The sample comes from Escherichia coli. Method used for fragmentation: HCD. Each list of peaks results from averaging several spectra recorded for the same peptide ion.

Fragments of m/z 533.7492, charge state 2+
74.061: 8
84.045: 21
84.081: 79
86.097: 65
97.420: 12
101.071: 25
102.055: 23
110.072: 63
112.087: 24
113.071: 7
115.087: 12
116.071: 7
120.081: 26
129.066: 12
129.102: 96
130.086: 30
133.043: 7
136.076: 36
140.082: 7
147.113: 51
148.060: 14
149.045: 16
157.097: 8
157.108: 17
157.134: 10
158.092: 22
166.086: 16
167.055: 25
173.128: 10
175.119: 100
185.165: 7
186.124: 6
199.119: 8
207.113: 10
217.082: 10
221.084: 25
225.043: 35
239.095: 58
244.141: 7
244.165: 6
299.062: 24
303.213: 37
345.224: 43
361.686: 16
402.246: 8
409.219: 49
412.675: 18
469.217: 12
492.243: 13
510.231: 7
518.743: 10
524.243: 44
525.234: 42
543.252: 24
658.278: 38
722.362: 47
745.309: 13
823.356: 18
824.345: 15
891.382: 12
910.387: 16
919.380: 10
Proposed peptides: {"RSPSDDSFR": "99%"}
PTMs: none; Formula: C43H67N15O17; Matched intensity: 29%; Bonds covered: 6 of 8; Source protein: DNA-binding transcriptional activator MhpR (mhpR, P77569); Location: 63-71; Protein's organism: Escherichia coli; Order taken from the database: P3-D5
Annotation: imm. R-NH3 at 112.087 | imm. F at 120.081 | y1-H2O at 157.108 | y1-NH3 at 158.092 | y1 at 175.119 | b2 at 244.141 | y3 at 409.219 | y4 at 524.243 | precursor-NH3++ at 525.234 | b5 at 543.252 | b6 at 658.278 | b7 at 745.309 | y7 at 823.356 | y8 at 910.387